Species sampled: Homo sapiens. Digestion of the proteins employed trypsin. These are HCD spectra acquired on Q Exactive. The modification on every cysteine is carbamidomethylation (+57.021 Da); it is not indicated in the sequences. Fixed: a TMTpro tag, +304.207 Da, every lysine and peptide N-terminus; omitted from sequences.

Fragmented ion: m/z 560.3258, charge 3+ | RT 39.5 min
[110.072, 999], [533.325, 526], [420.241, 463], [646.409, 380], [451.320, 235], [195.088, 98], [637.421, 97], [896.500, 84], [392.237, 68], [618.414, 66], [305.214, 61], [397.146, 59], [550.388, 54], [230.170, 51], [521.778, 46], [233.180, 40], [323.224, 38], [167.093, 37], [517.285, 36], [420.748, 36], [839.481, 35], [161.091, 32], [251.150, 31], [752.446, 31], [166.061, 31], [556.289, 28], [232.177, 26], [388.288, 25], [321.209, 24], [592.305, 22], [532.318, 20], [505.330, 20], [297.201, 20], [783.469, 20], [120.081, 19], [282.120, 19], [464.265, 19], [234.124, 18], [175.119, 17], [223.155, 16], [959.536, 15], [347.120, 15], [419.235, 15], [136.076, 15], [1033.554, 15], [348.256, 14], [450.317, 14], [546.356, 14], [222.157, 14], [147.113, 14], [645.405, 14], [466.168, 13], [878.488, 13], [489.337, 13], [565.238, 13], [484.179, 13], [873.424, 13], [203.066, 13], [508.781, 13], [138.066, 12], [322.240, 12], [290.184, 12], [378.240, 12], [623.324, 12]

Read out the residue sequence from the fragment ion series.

Precursor: m/z 560.3258; charge: 3+; neutral mass: 1677.956 Da.

From a start of water plus a proton (19.018), the y ions read from the C-terminal end:
y1 451.320: +432.302 = K(+304.21)
y2 550.388: +99.068 = V
y3 637.421: +87.033 = S
y4 752.446: +115.025 = D
y5 839.481: +87.035 = S
y6 896.500: +57.019 = G
y7 1033.554: +137.054 = H
From the final y ion to the full peptide (MH+): 645.41 = a gap, not read here

The b series goes from the N-terminus, and its starting value is a proton (1.007):
b1 420.241: +419.234 = possibly D, after taking off the terminal +304.21
b2 533.325: +113.084 = L/I
b3 646.409: +113.084 = L/I
b4 783.469: +137.060 = H

The steps fix <419.234>LLHGSDSVK, where a mass stands for residues that they leave open. I and L are not distinguished.

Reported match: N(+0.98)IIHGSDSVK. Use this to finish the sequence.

(+304.21)-N(+0.98) accounts for the 419.234 gap (calc. 419.234).
Peptide mass: 1677.955 Da (calculated).

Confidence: 0.99
Peak labels:
110.072: imm. H
167.093: internal HG-CO
195.088: internal HG
203.066: internal SD
223.155: internal IH-CO
251.150: internal IH
282.120: internal HGS
305.214: cleaved tag
347.120: internal GSDS
392.237: b4++
397.146: internal HGSD
420.241: b1
420.748: b5++
451.320: y1
464.265: b6++
505.330: a2
517.285: y7++
521.778: b7++
533.325: b2
550.388: y2
556.289: b8-H2O++
618.414: a3
637.421: y3
646.409: b3
752.446: y4
783.469: b4
839.481: y5
878.488: y6-H2O
896.500: y6
1033.554: y7